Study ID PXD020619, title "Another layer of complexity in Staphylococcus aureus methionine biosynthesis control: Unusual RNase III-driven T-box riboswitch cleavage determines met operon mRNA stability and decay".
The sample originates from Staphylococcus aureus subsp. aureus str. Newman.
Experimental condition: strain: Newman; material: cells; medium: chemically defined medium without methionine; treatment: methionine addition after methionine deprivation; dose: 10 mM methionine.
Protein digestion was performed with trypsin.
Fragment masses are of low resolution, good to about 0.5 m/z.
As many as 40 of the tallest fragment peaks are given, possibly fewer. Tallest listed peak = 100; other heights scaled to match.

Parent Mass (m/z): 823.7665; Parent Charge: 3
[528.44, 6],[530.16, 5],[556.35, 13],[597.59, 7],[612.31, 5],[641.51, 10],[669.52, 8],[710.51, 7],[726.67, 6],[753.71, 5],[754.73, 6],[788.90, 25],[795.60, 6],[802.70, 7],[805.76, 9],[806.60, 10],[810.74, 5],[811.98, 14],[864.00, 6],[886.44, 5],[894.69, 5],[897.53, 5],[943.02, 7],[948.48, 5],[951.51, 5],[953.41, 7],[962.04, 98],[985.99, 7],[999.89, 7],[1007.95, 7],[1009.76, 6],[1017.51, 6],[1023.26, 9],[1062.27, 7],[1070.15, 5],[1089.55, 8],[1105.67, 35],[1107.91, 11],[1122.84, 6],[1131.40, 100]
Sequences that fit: {"AHPDVFNILLQVLDDGHLTDTK(+8)": "60%", "something unlisted": "40%"}
Observed mass: 2468.278 Da
Ions assigned: 1131.40: y20^2, 943.02: b17^2, 1107.91: b20^2, 1105.67: y10-NH3, 788.90: y14^2 or b14^2